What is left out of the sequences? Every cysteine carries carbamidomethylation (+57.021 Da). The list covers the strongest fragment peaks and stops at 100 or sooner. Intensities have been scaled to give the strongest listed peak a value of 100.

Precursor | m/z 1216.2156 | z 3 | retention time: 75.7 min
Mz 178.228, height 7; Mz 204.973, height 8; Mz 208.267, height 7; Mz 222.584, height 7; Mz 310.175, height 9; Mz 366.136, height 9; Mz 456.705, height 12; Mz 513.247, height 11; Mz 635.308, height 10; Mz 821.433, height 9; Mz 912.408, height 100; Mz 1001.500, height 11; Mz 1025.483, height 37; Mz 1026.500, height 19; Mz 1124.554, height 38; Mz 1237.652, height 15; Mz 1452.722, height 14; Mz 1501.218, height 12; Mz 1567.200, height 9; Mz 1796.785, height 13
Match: AGNDSAMADGEGYRNPTEVQMSQLVLPCHTNQR - low, 60%
Neutral mass: 3645.625 Da
Ions assigned:
mz,ion
456.705,y7++
513.247,y8++
912.408,y7
1025.483,y8
1124.554,y9
1237.652,y10
1452.722,y12

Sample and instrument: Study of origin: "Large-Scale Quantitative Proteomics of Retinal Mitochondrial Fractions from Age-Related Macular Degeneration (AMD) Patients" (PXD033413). The sample analysed here came from Homo sapiens. Conditions of this sample: material: retinal pigment epithelium, organelle-enriched fraction; clinical group: early AMD (Minnesota Grading System stage 2). Cleaved with trypsin. Data acquired on Orbitrap Fusion Lumos.